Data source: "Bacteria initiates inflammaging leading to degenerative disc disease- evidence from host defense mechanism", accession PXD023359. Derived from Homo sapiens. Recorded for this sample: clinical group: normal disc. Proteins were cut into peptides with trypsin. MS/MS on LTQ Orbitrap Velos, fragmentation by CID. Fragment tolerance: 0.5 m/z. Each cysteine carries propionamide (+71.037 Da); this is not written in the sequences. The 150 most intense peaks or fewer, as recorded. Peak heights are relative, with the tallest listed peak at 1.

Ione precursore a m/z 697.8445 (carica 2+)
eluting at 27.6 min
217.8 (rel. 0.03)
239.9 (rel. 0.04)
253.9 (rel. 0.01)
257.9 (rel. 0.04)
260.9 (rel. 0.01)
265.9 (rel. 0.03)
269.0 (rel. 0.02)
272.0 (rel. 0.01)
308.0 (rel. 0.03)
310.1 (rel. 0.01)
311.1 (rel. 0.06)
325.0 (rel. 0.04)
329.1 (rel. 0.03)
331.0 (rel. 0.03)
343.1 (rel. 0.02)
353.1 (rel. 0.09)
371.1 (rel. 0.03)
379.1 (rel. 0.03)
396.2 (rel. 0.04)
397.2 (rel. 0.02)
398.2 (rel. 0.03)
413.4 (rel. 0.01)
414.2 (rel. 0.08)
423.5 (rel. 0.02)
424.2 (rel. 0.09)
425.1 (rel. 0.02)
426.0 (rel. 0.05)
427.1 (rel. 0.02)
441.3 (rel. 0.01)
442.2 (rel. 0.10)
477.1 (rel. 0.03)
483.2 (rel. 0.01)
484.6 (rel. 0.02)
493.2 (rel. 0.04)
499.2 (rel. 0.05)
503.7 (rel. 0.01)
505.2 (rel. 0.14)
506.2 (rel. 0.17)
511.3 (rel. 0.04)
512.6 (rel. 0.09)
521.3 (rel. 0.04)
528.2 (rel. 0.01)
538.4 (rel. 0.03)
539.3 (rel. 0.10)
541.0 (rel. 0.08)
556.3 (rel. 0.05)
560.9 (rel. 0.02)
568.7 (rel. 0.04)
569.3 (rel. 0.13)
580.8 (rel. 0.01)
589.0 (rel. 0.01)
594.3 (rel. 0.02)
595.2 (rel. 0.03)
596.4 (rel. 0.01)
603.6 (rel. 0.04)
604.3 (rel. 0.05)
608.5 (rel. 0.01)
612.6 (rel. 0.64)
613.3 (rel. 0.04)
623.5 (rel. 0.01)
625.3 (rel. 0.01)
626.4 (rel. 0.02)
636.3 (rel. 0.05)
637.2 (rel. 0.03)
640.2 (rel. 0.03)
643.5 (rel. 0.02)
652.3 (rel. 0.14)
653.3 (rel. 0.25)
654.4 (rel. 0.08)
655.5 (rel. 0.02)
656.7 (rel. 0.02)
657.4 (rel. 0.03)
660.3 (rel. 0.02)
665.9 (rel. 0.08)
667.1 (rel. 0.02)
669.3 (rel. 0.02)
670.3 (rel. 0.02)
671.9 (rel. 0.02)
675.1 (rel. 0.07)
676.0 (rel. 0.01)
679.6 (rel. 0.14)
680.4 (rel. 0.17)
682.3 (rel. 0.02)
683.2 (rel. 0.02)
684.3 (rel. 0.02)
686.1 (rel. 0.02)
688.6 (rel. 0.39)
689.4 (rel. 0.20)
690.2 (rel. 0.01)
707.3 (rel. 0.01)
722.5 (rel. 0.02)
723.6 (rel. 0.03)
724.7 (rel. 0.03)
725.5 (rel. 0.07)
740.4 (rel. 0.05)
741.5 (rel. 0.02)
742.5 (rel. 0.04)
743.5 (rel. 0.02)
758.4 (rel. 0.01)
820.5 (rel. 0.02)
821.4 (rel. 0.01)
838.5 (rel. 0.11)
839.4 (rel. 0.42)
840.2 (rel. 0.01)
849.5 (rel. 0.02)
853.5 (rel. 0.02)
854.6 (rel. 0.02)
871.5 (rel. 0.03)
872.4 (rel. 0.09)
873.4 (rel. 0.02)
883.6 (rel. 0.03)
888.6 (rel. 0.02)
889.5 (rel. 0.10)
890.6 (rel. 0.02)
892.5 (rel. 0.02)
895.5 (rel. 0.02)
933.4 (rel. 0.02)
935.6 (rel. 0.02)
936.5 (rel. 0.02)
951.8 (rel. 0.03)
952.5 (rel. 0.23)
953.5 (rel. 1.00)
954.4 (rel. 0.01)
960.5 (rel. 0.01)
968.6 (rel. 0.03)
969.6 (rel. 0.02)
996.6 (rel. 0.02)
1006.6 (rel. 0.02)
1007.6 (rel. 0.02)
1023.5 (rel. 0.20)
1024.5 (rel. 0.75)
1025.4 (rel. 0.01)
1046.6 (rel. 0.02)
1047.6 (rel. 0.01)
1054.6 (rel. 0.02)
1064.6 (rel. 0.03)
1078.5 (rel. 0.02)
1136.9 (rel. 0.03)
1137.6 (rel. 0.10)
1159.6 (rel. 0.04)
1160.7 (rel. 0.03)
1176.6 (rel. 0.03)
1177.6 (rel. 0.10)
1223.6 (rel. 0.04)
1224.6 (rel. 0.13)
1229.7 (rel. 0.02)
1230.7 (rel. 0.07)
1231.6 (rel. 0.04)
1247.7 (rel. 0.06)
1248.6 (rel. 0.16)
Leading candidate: no reliable match